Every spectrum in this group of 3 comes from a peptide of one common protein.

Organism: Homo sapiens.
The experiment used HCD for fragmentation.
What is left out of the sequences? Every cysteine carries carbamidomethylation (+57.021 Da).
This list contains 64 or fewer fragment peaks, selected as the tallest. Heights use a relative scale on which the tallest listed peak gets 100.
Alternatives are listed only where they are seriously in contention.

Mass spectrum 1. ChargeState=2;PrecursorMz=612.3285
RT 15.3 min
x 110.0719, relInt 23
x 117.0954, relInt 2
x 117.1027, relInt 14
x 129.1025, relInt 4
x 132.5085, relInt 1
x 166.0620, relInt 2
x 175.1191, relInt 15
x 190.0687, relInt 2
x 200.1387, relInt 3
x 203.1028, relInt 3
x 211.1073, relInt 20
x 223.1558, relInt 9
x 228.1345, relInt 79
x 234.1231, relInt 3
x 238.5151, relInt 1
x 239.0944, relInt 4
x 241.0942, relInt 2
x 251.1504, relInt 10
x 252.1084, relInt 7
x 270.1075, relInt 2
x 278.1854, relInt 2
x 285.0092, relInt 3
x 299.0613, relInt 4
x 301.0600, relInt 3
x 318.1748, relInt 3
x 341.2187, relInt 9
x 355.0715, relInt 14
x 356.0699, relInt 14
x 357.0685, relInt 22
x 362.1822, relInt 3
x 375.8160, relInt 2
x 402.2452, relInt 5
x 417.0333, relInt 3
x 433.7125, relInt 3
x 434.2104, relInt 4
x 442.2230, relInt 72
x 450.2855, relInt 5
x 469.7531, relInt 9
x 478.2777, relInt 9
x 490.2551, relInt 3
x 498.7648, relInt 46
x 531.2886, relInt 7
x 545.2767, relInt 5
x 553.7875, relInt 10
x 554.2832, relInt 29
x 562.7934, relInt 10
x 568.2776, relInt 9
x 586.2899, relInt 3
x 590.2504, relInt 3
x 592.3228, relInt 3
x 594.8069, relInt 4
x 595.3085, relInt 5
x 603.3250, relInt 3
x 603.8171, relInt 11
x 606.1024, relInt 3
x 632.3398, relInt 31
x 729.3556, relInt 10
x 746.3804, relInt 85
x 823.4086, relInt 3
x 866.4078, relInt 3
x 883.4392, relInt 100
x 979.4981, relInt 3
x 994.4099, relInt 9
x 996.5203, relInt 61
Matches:
* VQIHNTENIR (prob. 0.99)
Assigned peaks: y1 175.1191, y3 402.2452, y4 531.2886, y5 632.3398, y6 746.3804, y7 883.4392, y7^2 442.2230, y8 996.5203, y8^2 498.7648, y9^2 562.7934, b2 228.1345, b3 341.2187, b4 478.2777, b5 592.3228, y6-NH3 729.3556, y7-NH3 866.4078, y7-NH3^2 433.7125, y8-NH3 979.4981, y8-NH3^2 490.2551, y9-H2O^2 553.7875, y9-NH3^2 554.2832, b2-NH3 211.1073, a2 200.1387, a4 450.2855, p-H2O^2 603.3250, p-NH3^2 603.8171, int. IH-CO 223.1558, int. IH 251.1504, int. HN 252.1084, immonium H 110.0719

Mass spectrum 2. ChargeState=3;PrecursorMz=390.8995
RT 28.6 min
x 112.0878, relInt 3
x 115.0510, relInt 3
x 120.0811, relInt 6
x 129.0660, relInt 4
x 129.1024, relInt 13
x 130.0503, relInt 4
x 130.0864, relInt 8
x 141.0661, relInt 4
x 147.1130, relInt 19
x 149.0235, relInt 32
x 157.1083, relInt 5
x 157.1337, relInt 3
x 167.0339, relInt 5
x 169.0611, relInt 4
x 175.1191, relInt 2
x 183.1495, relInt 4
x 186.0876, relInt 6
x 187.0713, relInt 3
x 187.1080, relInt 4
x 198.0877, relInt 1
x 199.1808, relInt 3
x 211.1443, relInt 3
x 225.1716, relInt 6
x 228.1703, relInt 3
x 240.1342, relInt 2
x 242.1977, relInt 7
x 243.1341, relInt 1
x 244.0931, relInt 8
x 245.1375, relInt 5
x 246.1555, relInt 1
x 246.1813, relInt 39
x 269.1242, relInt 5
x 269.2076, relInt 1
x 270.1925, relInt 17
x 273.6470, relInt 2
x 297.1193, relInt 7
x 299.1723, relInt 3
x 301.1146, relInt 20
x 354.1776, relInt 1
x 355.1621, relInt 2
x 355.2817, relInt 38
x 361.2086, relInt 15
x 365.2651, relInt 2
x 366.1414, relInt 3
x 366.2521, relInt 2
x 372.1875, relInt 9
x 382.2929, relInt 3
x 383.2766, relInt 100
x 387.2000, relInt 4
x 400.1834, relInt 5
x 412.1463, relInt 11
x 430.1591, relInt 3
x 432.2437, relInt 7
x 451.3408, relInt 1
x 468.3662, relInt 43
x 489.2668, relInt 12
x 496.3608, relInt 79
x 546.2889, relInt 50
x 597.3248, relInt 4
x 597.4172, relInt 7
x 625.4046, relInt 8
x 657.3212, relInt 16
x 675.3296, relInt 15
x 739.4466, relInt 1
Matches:
* RLLLEGGADVK (prob. 0.99)
Assigned peaks: y1 147.1130, y2 246.1813, y3 361.2086, y4 432.2437, y5 489.2668, y5^2 245.1375, y6 546.2889, y6^2 273.6470, y7 675.3296, b2 270.1925, b3 383.2766, b4 496.3608, b5 625.4046, b7 739.4466, y1-H2O 129.1024, y1-NH3 130.0864, y2-H2O 228.1703, y7-H2O 657.3212, b3-H2O 365.2651, b3-NH3 366.2521, a2 242.1977, a3 355.2817, a4 468.3662, int. GG 115.0510, int. GA 129.0660, int. EG-H2O 169.0611, int. GGA 186.0876, int. EG 187.0713, int. LE 243.1341, int. EGG 244.0931, int. GGAD 301.1146, immonium R-NH3 112.0878

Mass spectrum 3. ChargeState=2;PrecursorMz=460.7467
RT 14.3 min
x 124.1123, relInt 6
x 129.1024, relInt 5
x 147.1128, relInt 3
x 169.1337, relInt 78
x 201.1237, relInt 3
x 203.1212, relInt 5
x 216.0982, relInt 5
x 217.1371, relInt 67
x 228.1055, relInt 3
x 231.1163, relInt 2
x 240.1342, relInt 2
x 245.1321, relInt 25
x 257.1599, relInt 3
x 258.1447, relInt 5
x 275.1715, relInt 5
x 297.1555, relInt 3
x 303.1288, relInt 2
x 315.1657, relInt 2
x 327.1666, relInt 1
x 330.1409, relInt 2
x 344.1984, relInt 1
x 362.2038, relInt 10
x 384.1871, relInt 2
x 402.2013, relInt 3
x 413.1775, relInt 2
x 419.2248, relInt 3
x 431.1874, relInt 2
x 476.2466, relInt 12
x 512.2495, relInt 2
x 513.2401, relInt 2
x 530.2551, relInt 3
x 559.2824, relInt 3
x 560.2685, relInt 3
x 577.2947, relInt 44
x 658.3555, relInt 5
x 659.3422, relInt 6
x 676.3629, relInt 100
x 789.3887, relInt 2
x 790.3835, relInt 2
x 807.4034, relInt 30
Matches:
* LMVTNSQK (prob. 0.99)
Assigned peaks: y1 147.1128, y2 275.1715, y3 362.2038, y4 476.2466, y5 577.2947, y6 676.3629, y7 807.4034, b2 245.1321, b3 344.1984, y1-H2O 129.1024, y2-H2O 257.1599, y2-NH3 258.1447, y5-NH3 560.2685, y6-H2O 658.3555, y6-NH3 659.3422, y7-H2O 789.3887, y7-NH3 790.3835, a2 217.1371, int. VT 201.1237, int. MV-CO 203.1212, int. TN 216.0982, int. MV 231.1163, int. VTN-H2O 297.1555, int. TNS 303.1288, int. VTN 315.1657, int. NSQ 330.1409, int. VTNS 402.2013, int. TNSQ 431.1874

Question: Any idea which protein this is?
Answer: Ankyrin repeat and SOCS box protein 6 (ASB6, Q9NWX5).

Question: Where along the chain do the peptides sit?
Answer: VQIHNTENIR (185-194), RLLLEGGADVK (194-204), LMVTNSQK (332-339).

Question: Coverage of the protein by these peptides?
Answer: Sequence coverage is 7% (28 of 421 residues).